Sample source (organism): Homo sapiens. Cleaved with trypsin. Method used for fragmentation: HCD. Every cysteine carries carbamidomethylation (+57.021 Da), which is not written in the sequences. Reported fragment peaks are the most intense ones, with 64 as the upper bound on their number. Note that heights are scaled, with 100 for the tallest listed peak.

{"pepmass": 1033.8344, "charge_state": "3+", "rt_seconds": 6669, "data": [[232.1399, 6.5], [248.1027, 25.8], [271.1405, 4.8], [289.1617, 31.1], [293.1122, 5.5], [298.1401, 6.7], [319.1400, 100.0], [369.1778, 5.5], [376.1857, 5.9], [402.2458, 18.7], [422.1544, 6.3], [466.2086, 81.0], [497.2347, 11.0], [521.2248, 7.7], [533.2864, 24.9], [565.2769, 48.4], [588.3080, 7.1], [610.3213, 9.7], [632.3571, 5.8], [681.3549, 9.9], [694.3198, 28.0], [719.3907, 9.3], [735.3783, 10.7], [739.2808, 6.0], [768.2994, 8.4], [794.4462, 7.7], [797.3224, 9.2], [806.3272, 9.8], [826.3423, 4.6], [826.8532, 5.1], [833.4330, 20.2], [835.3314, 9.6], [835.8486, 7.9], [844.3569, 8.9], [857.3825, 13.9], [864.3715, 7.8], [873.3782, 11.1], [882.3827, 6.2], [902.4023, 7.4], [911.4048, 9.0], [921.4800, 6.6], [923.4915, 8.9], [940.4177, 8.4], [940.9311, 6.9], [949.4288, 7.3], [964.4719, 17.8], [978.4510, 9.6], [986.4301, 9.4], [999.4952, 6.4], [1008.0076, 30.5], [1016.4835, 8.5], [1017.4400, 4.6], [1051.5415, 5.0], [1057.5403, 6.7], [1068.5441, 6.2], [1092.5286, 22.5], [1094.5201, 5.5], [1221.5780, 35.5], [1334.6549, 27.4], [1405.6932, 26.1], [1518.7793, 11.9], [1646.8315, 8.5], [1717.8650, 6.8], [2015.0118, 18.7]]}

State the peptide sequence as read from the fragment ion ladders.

A precursor at m/z 1033.8344 with charge 3+ means a neutral mass of 3098.481 Da.

The y ladder begins at 19.018 (water plus a proton) and is read from the C-terminus:
y2 232.1399: +213.1221 = tentatively G + R, or N + V, order unknown
y3 289.1617: +57.0218 = G
y4 402.2458: +113.0841 = L/I
y5 533.2864: +131.0406 = M
y6 632.3571: +99.0707 = V
y7 719.3907: +87.0336 = S
y8 833.4330: +114.0423 = N
y9 964.4719: +131.0389 = M
y10 1092.5286: +128.0567 = Q
y11 1221.5780: +129.0494 = E
y12 1334.6549: +113.0769 = L/I
y13 1405.6932: +71.0383 = A
y14 1518.7793: +113.0861 = L/I
y15 1646.8315: +128.0522 = Q
y16 1717.8650: +71.0335 = A
y? 2015.0118: +297.1468 = a gap (residues unknown)
Subtracting the last y ion from MH+: 1084.48 = a gap (residues unknown)

b series, reading in from the N-terminus, initial value a proton (1.007):
b? 248.1027: +247.0954 = a gap (residues unknown)
b? 319.1400: +71.0373 = A
b? 466.2086: +147.0686 = F
b? 565.2769: +99.0683 = V
b? 694.3198: +129.0429 = E
b? 857.3825: +163.0627 = Y
b? 986.4301: +129.0476 = E

b 986.4301 plus y 2015.0118 differs from the neutral mass plus two protons by 99.05 = V

Sequence with mass gaps: <gap 247.0954>AFVEYEV<gap 297.1468>AQLALEQMNSVMLG<gap 213.1221>. Mass does not tell L from I, so L stands for either.

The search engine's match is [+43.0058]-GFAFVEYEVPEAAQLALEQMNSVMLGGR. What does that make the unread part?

247.0954 = [+43.0058]-GF (calculated 247.096)
297.1468 = PEA (calculated 297.132)
213.1221 = GR (calculated 213.123)
The peptide's calculated mass is 3098.484 Da.

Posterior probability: 99%
Peak labels: 232.1399: y2, 289.1617: y3, 402.2458: y4, 533.2864: y5, 632.3571: y6, 719.3907: y7, 833.4330: y8, 964.4719: y9, 1092.5286: y10, 1221.5780: y11, 1334.6549: y12, 1405.6932: y13, 1518.7793: y14, 1646.8315: y15, 1717.8650: y16, 2015.0118: y19, 1008.0076: y19²⁺, 1057.5403: y20²⁺, 248.1027: b2, 319.1400: b3, 466.2086: b4, 565.2769: b5, 694.3198: b6, 857.3825: b7, 986.4301: b8, 999.4952: y19-NH3²⁺, 271.1405: internal AAQ, 293.1122: internal EY, 298.1401: internal PEA, 369.1778: internal PEAA, 376.1857: internal FVE, 422.1544: internal EYE, 497.2347: internal PEAAQ, 521.2248: internal VEYE, 610.3213: internal PEAAQL